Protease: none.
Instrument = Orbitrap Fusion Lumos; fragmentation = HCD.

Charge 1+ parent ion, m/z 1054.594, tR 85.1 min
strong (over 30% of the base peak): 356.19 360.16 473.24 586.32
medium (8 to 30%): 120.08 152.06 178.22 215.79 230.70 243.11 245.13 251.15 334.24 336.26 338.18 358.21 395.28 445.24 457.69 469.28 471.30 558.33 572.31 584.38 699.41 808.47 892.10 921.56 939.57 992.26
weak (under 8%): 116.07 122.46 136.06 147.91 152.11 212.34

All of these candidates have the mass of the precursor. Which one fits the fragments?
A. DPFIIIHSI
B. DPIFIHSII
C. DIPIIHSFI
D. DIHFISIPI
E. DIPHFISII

Chosen: A (DPFIIIHSI). Count of matched b and y ions: 7 for A, 4 for B, 1 for C, 1 for D and 1 for E.

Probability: 99%
Fragment ions: {"120.08": "immonium F", "245.13": "internal-PF", "251.15": "internal-IH", "338.18": "y3-18", "356.19": "y3", "358.21": "internal-PFI", "360.16": "b3", "445.24": "a4", "469.28": "y4", "471.30": "internal-PFII", "473.24": "b4", "558.33": "a5", "584.38": "internal-PFIII", "586.32": "b5", "699.41": "b6", "921.56": "y8-18", "939.57": "y8"}